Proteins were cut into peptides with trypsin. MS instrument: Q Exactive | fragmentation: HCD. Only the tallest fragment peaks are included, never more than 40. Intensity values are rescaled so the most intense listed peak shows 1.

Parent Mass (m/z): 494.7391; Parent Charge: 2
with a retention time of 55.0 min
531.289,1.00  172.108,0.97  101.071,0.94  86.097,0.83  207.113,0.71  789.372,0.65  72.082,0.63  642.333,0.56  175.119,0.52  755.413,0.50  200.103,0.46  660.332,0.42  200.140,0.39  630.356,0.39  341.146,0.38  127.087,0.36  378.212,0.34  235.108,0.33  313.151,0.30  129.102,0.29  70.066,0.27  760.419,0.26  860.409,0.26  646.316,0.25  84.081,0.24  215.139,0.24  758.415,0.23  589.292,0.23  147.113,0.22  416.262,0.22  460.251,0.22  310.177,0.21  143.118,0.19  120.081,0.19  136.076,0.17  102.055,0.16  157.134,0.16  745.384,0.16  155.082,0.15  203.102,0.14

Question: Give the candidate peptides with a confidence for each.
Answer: [+57.0215]-AAEAEGLDR
Probability correct: 85%
Other possibilities: none of these, probability 15%

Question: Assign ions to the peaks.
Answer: 175.119 y1, 460.251 y4, 589.292 y5, 660.332 y6, 789.372 y7, 860.409 y8, 200.103 b2, 101.071 a1, 172.108 a2, 86.097 imm(L/I), 102.055 imm(E)

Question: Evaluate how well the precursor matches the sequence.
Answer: By calculation the m/z is 494.7383, which means an error of +1.5 ppm.